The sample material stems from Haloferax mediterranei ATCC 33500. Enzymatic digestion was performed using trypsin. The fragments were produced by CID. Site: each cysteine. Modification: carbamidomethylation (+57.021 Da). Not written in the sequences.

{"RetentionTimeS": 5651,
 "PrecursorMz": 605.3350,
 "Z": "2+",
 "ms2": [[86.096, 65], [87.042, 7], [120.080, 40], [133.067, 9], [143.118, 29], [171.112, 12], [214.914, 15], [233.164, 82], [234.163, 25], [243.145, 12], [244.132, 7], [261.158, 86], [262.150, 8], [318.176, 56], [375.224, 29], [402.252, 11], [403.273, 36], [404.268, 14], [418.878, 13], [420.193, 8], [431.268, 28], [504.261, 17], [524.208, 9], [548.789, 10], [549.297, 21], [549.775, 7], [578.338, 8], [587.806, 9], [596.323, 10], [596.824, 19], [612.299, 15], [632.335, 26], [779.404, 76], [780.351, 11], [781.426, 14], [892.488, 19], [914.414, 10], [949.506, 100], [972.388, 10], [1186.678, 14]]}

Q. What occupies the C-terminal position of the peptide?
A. Arginine, written R.

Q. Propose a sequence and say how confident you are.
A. LFGIFQELSR (99%)

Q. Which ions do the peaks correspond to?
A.
  949.506 y8+
  261.158 b2+
  233.164 a2+
  779.404 y6+
  86.096 imm(L/I)
  318.176 b3+
  120.080 imm(F)
  143.118 int(GI-CO)
  431.268 b4+
  632.335 y5+
  892.488 y7+
  596.824 parent-NH3++
  243.145 b2-H2O+
  171.112 int(GI)
  596.323 parent-H2O++
  548.789 y9++
  262.150 y2+
  578.338 b5+

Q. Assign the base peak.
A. m/z 949.506 = y8+; the last 8 residues (GIFQELSR), charge 1+.

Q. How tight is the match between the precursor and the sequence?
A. The m/z should be 605.3350 in theory, so the error is +0.1 ppm.